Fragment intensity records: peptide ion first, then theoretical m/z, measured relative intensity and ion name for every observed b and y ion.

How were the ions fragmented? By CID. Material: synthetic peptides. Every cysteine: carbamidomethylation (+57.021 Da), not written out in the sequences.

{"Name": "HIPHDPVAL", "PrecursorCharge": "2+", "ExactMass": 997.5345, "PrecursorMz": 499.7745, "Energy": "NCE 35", "mass_to_charge": [203.139, 243.135, 251.150, 300.648, 349.174, 398.709, 399.260, 431.245, 434.227, 485.262, 514.287, 600.289, 697.342, 748.399, 796.410, 861.483, 867.447], "height": [5, 1, 19, 8, 16, 74, 36, 1, 100, 7, 3, 22, 2, 33, 14, 3, 6], "annotation": ["y2", "b4²⁺", "b2", "b5²⁺", "b6²⁺", "b7²⁺", "y4", "y8²⁺", "b8²⁺", "b4", "y5", "b5", "b6", "y7", "b7", "y8", "b8"]}

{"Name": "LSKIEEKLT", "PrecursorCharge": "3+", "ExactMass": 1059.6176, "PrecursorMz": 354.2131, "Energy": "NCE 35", "mass_to_charge": [201.123, 414.745, 430.758, 471.287, 474.274, 490.287, 732.414], "height": [1, 2, 7, 2, 100, 1, 2], "annotation": ["b2", "b7²⁺", "y7²⁺", "b8²⁺", "y8²⁺", "y4", "y6"]}

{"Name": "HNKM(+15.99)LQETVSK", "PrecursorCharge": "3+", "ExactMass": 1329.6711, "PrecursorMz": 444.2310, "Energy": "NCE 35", "mass_to_charge": [147.113, 234.145, 252.109, 380.204, 434.261, 499.740, 540.292, 549.274, 563.304, 592.790, 597.313, 691.362], "height": [11, 22, 22, 22, 67, 11, 44, 33, 44, 44, 100, 22], "annotation": ["y1", "y2", "b2", "b3", "y4", "b8²⁺", "y9²⁺", "b9²⁺", "y5", "b10²⁺", "y10²⁺", "y6"]}

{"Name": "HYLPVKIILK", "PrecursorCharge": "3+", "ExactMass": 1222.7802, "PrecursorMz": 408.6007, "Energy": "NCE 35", "mass_to_charge": [130.602, 147.113, 243.686, 256.137, 260.197, 301.130, 307.734, 357.268, 369.719, 373.281, 414.214, 426.261, 462.336, 482.803, 486.365, 511.266, 539.345, 543.868, 610.335, 614.460, 713.528, 738.430, 810.581, 851.514, 964.598], "height": [2, 34, 8, 12, 27, 47, 26, 2, 3, 35, 66, 40, 24, 93, 100, 12, 55, 36, 85, 48, 5, 14, 10, 8, 2], "annotation": ["y2²⁺", "y1", "y4²⁺", "b4²⁺", "y2", "b2", "y5²⁺", "y6²⁺", "b6²⁺", "y3", "b3", "b7²⁺", "y8²⁺", "b8²⁺", "y4", "b4", "b9²⁺", "y9²⁺", "b5", "y5", "y6", "b6", "y7", "b7", "b8"]}

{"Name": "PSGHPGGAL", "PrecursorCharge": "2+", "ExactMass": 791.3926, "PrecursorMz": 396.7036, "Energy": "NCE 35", "mass_to_charge": [132.102, 185.092, 190.090, 203.139, 260.160, 267.127, 295.638, 317.182, 331.156, 379.172, 414.235, 476.225, 533.247, 590.268, 608.315, 661.305, 695.347], "height": [6, 5, 3, 3, 2, 2, 13, 13, 64, 88, 100, 4, 6, 6, 15, 18, 24], "annotation": ["y1", "b2", "b4²⁺", "y2", "y3", "b6²⁺", "b7²⁺", "y4", "b8²⁺", "b4", "y5", "b5", "b6", "b7", "y7", "b8", "y8"]}

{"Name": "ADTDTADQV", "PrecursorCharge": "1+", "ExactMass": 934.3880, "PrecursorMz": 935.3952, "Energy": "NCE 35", "mass_to_charge": [403.146, 432.209, 504.194, 533.257, 575.231, 690.258, 749.331, 818.316, 864.358], "height": [2, 4, 8, 10, 23, 39, 6, 100, 2], "annotation": ["b4", "y4", "b5", "y5", "b6", "b7", "y7", "b8", "y8"]}

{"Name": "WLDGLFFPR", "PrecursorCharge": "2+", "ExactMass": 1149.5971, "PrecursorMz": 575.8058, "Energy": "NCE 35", "mass_to_charge": [272.172, 283.658, 300.171, 415.198, 419.240, 472.219, 566.309, 585.303, 679.393, 732.372, 736.414, 851.441, 879.440, 964.525], "height": [36, 3, 22, 8, 23, 7, 43, 8, 5, 12, 16, 100, 7, 6], "annotation": ["y2", "y4²⁺", "b2", "b3", "y3", "b4", "y4", "b5", "y5", "b6", "y6", "y7", "b7", "y8"]}

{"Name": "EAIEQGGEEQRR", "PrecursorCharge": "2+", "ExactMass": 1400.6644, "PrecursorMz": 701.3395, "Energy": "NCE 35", "mass_to_charge": [201.087, 314.171, 387.696, 416.207, 443.214, 459.279, 480.236, 571.272, 588.321, 601.300, 614.284, 628.294, 636.818, 685.315, 717.364, 774.385, 814.358, 831.407, 943.400, 1071.459, 1227.560], "height": [2, 5, 1, 5, 2, 27, 53, 17, 23, 6, 2, 2, 100, 6, 4, 7, 51, 5, 7, 15, 18], "annotation": ["b2", "b3", "y6²⁺", "y7²⁺", "b4", "y3", "y8²⁺", "b5", "y4", "y10²⁺", "b11²⁺", "b6", "y11²⁺", "b7", "y5", "y6", "b8", "y7", "b9", "b10", "b11"]}

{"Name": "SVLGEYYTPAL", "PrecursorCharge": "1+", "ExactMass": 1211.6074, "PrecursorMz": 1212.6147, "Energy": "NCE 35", "mass_to_charge": [401.239, 486.256, 564.303, 649.319, 727.366, 812.383, 913.430, 1010.483, 1026.514, 1081.520], "height": [6, 4, 6, 9, 22, 17, 100, 6, 20, 41], "annotation": ["y4", "b5", "y5", "b6", "y6", "b7", "y8", "b9", "y9", "b10"]}

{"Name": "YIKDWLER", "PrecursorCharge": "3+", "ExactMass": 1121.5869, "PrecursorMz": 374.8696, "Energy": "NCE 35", "mass_to_charge": [175.119, 209.126, 260.642, 277.155, 302.166, 304.162, 353.682, 359.680, 410.224, 417.246, 423.727, 480.269, 520.277, 603.325, 706.356, 718.352], "height": [5, 3, 2, 9, 2, 36, 4, 7, 5, 12, 100, 29, 2, 2, 5, 5], "annotation": ["y1", "y3²⁺", "b4²⁺", "b2", "y4²⁺", "y2", "b5²⁺", "y5²⁺", "b6²⁺", "y3", "y6²⁺", "y7²⁺", "b4", "y4", "b5", "y5"]}

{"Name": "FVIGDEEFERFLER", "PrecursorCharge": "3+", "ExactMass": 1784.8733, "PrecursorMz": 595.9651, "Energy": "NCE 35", "mass_to_charge": [247.144, 360.228, 627.809, 685.325, 713.833, 770.376, 819.910], "height": [9, 2, 2, 2, 23, 100, 3], "annotation": ["b2", "b3", "y9²⁺", "y10²⁺", "y11²⁺", "y12²⁺", "y13²⁺"]}

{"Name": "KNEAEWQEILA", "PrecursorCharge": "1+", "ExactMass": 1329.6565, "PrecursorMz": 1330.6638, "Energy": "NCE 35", "mass_to_charge": [445.266, 572.267, 573.324, 758.347, 759.404, 886.405, 888.446, 1015.448, 1128.532, 1241.616], "height": [5, 19, 14, 43, 48, 33, 14, 38, 100, 57], "annotation": ["y4", "b5", "y5", "b6", "y6", "b7", "y7", "b8", "b9", "b10"]}

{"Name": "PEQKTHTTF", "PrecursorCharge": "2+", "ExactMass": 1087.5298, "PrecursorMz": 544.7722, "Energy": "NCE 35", "mass_to_charge": [166.086, 227.103, 242.132, 267.134, 355.161, 361.185, 368.182, 411.709, 431.725, 462.233, 483.256, 496.246, 505.241, 584.304, 606.288, 721.363, 734.383, 822.410, 862.442, 923.458, 991.484], "height": [5, 27, 4, 16, 35, 9, 5, 23, 7, 100, 38, 18, 23, 7, 15, 19, 28, 16, 35, 2, 8], "annotation": ["y1", "b2", "b4²⁺", "y2", "b3", "b6²⁺", "y3", "b7²⁺", "y7²⁺", "b8²⁺", "b4", "y8²⁺", "y4", "b5", "y5", "b6", "y6", "b7", "y7", "b8", "y8"]}

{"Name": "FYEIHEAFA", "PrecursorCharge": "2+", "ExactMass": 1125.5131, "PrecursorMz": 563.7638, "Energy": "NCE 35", "mass_to_charge": [237.123, 311.139, 437.203, 440.182, 445.706, 490.230, 519.240, 553.266, 574.262, 687.346, 690.325, 816.389, 819.367, 890.404, 979.452, 1037.473], "height": [27, 24, 9, 17, 36, 10, 91, 4, 11, 21, 13, 83, 7, 100, 7, 21], "annotation": ["y2", "b2", "y4", "b3", "b7²⁺", "y8²⁺", "b8²⁺", "b4", "y5", "y6", "b5", "y7", "b6", "b7", "y8", "b8"]}